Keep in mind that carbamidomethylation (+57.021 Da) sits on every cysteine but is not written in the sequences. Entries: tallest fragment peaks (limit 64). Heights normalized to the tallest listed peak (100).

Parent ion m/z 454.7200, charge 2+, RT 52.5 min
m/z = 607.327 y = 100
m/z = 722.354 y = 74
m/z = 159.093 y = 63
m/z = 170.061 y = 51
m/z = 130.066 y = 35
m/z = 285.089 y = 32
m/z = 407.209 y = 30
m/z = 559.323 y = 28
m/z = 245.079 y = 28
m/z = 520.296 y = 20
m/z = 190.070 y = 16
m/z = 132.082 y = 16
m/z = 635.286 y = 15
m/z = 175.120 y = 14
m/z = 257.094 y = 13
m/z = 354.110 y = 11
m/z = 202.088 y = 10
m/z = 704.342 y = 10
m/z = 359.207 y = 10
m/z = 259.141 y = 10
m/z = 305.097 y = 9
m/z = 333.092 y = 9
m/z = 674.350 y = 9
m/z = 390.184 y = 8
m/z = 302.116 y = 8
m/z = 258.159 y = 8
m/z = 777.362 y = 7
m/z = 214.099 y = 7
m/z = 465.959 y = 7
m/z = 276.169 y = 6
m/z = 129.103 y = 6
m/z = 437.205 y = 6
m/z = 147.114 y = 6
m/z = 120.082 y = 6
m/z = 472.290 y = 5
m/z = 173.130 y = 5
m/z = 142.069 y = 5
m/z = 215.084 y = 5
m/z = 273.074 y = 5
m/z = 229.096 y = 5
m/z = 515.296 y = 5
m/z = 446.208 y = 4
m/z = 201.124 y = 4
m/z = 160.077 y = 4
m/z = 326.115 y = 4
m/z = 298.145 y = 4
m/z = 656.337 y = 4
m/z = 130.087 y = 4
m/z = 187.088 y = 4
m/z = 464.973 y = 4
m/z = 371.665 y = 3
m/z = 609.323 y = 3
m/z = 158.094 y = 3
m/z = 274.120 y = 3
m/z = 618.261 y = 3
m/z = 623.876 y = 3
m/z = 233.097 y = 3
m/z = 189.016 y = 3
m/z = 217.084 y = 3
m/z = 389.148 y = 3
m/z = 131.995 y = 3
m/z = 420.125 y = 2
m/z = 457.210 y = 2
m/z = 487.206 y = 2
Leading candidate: WDSIMTR
Confidence: high, 99%
Modified residues: none | Elemental formula: C39H61N11O12S | Theoretical neutral mass: 907.4222 Da | Matched intensity: 48% | Cleavages seen: 6 of 6 | Protein: Spliceosome associated factor 3, U4/U6 recycling protein (SART3, Q15020) | Position in protein: 496-502 | Neutral mass: 907.425 Da | Residues the ladder does not order: none
Ions assigned:
* 607.33 = y5
* 722.35 = y6
* 159.09 = imm. W
* 407.21 = y3
* 520.30 = y4
* 175.12 = y1
* 704.34 = y6-H2O
* 259.14 = y2-NH3
* 390.18 = y3-NH3
* 302.12 = b2
* 258.16 = y2-H2O
* 276.17 = y2
* 173.13 = SI-CO internal
* 215.08 = MT-H2O internal
* 446.21 = parent-NH3++
* 201.12 = SI internal
* 158.09 = y1-NH3
* 274.12 = a2
* 233.10 = MT internal
* 389.15 = b3

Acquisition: Sample: Homo sapiens. The data were collected using HCD fragmentation.